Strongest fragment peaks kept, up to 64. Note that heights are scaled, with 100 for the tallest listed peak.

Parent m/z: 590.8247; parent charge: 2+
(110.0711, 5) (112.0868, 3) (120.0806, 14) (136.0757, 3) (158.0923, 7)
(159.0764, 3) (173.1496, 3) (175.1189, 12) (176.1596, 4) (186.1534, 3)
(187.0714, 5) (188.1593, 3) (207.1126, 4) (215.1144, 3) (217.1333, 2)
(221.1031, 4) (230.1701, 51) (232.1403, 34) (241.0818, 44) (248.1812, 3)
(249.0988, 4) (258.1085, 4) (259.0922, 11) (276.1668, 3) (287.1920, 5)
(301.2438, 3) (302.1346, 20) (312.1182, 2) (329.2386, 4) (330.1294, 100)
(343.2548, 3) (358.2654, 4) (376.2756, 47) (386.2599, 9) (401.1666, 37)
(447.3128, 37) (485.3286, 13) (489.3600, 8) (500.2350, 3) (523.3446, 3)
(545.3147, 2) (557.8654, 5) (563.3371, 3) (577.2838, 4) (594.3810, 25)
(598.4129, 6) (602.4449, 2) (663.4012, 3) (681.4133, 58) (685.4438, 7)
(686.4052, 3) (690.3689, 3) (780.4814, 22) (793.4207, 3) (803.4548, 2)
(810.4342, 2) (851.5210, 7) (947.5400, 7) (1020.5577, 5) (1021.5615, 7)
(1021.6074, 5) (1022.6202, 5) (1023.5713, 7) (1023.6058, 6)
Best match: [Acetyl]-TDAAVSFAK[TMT6plex]
Match confidence: 99%
Modified residues: acetylation on the N-terminus and a TMT 6/10/11-plex tag on K9; Precursor error: +0.8 ppm; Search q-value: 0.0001; Order not fixed by the main ion series: T1-D2
Matched peaks:
(110.0711, 5) [unassigned] (112.0868, 3) [unassigned] (120.0806, 14) [immonium F] (136.0757, 3) [unassigned] (158.0923, 7) [unassigned]
(159.0764, 3) [internal DA-CO] (173.1496, 3) [unassigned] (175.1189, 12) [unassigned] (176.1596, 4) [unassigned] (186.1534, 3) [unassigned]
(187.0714, 5) [internal DA] (188.1593, 3) [unassigned] (207.1126, 4) [unassigned] (215.1144, 3) [unassigned] (217.1333, 2) [unassigned]
(221.1031, 4) [unassigned] (230.1701, 51) [tag ion] (232.1403, 34) [unassigned] (241.0818, 44) [b2-H2O] (248.1812, 3) [unassigned]
(249.0988, 4) [unassigned] (258.1085, 4) [internal DAA] (259.0922, 11) [b2] (276.1668, 3) [unassigned] (287.1920, 5) [unassigned]
(301.2438, 3) [unassigned] (302.1346, 20) [a3] (312.1182, 2) [b3-H2O] (329.2386, 4) [unassigned] (330.1294, 100) [b3]
(343.2548, 3) [unassigned] (358.2654, 4) [y1-H2O] (376.2756, 47) [y1] (386.2599, 9) [unassigned] (401.1666, 37) [b4]
(447.3128, 37) [y2] (485.3286, 13) [unassigned] (489.3600, 8) [unassigned] (500.2350, 3) [b5] (523.3446, 3) [unassigned]
(545.3147, 2) [unassigned] (557.8654, 5) [unassigned] (563.3371, 3) [unassigned] (577.2838, 4) [unassigned] (594.3810, 25) [y3]
(598.4129, 6) [unassigned] (602.4449, 2) [unassigned] (663.4012, 3) [y4-H2O] (681.4133, 58) [y4] (685.4438, 7) [unassigned]
(686.4052, 3) [unassigned] (690.3689, 3) [unassigned] (780.4814, 22) [y5] (793.4207, 3) [unassigned] (803.4548, 2) [unassigned]
(810.4342, 2) [unassigned] (851.5210, 7) [y6] (947.5400, 7) [unassigned] (1020.5577, 5) [y8-NH3] (1021.5615, 7) [unassigned]
(1021.6074, 5) [unassigned] (1022.6202, 5) [unassigned] (1023.5713, 7) [unassigned] (1023.6058, 6) [unassigned]

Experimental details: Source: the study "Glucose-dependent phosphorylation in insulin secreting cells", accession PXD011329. Sample origin: Rattus norvegicus. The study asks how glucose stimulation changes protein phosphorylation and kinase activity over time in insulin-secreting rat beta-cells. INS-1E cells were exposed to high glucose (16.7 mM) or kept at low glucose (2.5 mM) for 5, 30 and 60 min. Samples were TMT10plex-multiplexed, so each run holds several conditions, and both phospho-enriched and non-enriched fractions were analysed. Sample details: strain: INS-1E; material: cell lysate; medium: Krebs-Ringer bicarbonate HEPES buffer; multiplexed conditions: high glucose 16.7 mM and low glucose 2.5 mM at 5, 30 and 60 min. The enzyme used for digestion was trypsin. Instrument | LTQ Orbitrap Elite.